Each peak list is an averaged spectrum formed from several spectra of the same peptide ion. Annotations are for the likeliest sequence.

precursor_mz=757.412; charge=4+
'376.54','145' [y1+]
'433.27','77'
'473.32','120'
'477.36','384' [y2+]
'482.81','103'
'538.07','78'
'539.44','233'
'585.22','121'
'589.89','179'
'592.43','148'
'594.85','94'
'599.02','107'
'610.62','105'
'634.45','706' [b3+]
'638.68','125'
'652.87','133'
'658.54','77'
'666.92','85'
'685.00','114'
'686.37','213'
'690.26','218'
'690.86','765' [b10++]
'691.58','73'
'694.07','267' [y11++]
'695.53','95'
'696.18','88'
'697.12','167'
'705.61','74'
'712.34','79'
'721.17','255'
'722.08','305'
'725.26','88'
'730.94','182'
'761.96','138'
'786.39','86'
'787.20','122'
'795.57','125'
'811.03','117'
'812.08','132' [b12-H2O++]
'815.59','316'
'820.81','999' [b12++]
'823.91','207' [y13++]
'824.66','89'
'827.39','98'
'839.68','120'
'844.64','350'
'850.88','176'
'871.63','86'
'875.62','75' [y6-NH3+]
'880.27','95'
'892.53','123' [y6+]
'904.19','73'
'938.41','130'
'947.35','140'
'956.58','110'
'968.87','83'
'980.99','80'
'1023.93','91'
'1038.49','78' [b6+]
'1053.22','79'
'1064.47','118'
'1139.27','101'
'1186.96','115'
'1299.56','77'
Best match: [TMT6plex]-LYQM[Oxidation]QETGALLFPAINVNDSVTK[TMT6plex] (fairly confident, 90%)
Modified residues: a TMT 6/10/11-plex tag on the N-terminus, oxidation on M4 and a TMT 6/10/11-plex tag on K23; Calculated monoisotopic mass: 3025.6200 Da; Matched intensity: 36%; Order not shown by the fragments: L1-Q3, M4-E6, T7-L10, L11-F12, P13-V17, N18-V21

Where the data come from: Sample origin: Zea mays. These are CID spectra. MS2 resolution: low (0.5 m/z tolerance).